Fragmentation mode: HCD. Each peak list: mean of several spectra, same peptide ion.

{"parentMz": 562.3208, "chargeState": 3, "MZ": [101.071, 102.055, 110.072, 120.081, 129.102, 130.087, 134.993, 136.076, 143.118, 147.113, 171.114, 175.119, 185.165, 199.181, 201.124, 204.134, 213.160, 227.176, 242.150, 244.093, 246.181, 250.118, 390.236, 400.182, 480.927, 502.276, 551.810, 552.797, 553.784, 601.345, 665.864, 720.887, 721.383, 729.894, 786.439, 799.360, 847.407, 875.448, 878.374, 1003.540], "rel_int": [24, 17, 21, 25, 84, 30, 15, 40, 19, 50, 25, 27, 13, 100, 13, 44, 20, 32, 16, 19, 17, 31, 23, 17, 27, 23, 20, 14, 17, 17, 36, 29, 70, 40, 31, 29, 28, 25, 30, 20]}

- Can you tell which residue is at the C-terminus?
  It is lysine (K).

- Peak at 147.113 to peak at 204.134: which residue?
  The separation is 57.021, consistent with glycine (G) at residue mass 57.021.

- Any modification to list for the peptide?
  No reportable modification.

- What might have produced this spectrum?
  ILQEVVKEQEVSVGK
Probability: 99%

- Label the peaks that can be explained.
  m/z 147.11: y1
m/z 204.13: y2
m/z 390.24: y4
m/z 875.45: y8
m/z 1003.54: y9
m/z 502.28: y9^2
m/z 551.81: y10^2
m/z 601.35: y11^2
m/z 665.86: y12^2
m/z 729.89: y13^2
m/z 786.44: y14^2
m/z 227.18: b2
m/z 129.10: y1-H2O
m/z 130.09: y1-NH3
m/z 720.89: y13-H2O^2
m/z 721.38: y13-NH3^2
m/z 199.18: a2
m/z 242.15: LQ internal
m/z 101.07: immonium Q
m/z 102.06: immonium E